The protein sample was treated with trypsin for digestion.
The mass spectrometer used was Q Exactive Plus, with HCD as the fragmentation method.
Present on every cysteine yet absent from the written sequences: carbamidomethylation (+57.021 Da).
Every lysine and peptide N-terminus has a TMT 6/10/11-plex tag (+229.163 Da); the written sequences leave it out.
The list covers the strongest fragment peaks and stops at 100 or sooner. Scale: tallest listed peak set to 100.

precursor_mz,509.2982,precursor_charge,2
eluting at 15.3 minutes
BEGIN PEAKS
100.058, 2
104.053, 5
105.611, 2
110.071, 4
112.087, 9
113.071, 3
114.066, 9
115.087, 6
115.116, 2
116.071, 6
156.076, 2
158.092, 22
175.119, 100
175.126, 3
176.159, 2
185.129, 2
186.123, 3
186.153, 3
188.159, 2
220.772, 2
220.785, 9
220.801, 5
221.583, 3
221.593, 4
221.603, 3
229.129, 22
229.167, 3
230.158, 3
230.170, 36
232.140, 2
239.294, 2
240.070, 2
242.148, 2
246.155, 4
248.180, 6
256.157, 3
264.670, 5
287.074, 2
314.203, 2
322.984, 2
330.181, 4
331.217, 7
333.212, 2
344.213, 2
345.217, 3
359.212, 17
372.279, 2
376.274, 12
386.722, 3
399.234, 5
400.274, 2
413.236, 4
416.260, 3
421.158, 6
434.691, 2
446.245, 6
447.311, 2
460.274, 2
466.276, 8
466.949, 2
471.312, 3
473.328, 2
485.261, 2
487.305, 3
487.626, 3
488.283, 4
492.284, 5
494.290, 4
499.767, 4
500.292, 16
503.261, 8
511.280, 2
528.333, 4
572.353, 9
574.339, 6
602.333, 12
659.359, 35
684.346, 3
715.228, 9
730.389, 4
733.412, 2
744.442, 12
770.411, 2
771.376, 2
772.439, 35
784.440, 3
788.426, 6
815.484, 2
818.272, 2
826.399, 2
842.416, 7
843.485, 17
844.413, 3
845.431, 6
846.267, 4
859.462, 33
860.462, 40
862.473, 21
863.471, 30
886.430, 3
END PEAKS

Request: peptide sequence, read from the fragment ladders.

Since the precursor at m/z 509.2982 has charge 2+, its neutral mass is 1016.582 Da.

Start at 19.018 (water plus a proton) and follow the y series from the C-terminus:
y1 175.119: +156.101 = R
y2 246.155: +71.036 = A
y4 416.260: +170.105 = a mass that would fit A + V, or G + L/I
y ion 572.353: +156.093 = a mass that would fit R, or G + V
The last y ion falls 445.24 short of MH+, which corresponds to a mass that would fit D + T, or E + S, after taking off the terminal +229.16

Reading from the N-terminal end, the b series starts at a proton (1.007):
b1 359.212: +358.205 = E with the terminal +229.16
b2 446.245: +87.033 = S
b3 503.261: +57.016 = G
b4 602.333: +99.072 = V
b5 659.359: +57.026 = G
b6 772.439: +113.080 = L/I
b7 843.485: +71.046 = A
From the last b ion up to MH+ less water: 156.09 = R

The spectrum matches ESGVGLAR, whose calculated mass is 1016.582 Da. Telling L from I takes more than these masses.

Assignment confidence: 99%
Identified fragments:
| m/z | ion |
|---|---|
| 112.087 | immonium R-NH3 |
| 158.092 | y1-NH3 |
| 175.119 | y1 |
| 185.129 | int LA |
| 229.129 | y2-NH3 |
| 230.170 | cleaved tag |
| 242.148 | int GLA |
| 246.155 | y2 |
| 331.217 | a1 |
| 359.212 | b1 |
| 399.234 | y4-NH3 |
| 416.260 | y4 |
| 446.245 | b2 |
| 485.261 | b3-H2O |
| 500.292 | p-H2O++ |
| 503.261 | b3 |
| 572.353 | y6 |
| 574.339 | a4 |
| 602.333 | b4 |
| 659.359 | b5 |
| 744.442 | a6 |
| 772.439 | b6 |
| 815.484 | a7 |
| 843.485 | b7 |